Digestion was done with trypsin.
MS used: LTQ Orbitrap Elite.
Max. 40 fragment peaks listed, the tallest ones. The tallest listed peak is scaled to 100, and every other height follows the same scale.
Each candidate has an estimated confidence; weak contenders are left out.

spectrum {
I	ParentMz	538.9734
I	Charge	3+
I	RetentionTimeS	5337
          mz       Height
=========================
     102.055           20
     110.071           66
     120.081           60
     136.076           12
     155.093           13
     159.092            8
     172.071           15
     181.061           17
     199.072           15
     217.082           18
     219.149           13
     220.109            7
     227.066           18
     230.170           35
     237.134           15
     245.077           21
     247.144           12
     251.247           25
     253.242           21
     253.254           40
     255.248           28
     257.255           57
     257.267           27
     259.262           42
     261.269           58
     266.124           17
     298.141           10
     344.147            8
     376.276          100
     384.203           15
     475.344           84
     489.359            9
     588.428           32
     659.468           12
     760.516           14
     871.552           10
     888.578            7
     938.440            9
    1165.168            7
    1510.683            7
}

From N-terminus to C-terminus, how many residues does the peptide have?
It contains 12 residues.

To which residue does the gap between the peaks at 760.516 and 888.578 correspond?
The gap amounts to 128.062; the matching residue is glutamine (Q) at residue mass 128.059.

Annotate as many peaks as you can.
376.276: y1, 475.344: y2, 588.428: y3, 659.468: y4, 760.516: y5, 888.578: y6, 245.077: b2, 344.147: b3, 871.552: y6-NH3, 227.066: b2-H2O, 938.440: b8-H2O, 102.055: a1, 217.082: a2, 219.149: internal-VF-CO, 237.134: internal-VH, 247.144: internal-VF, 266.124: internal-HQ, 384.203: internal-FVH, 110.071: Imm-H, 120.081: Imm-F, 230.170: whole tag

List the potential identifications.
- EDVFVHQTAIVK[+229.1629] - almost certain

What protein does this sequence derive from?
Y-box-binding protein 1 (MGAL_10B092435, A0A8B6CIF3), residues 46 to 57.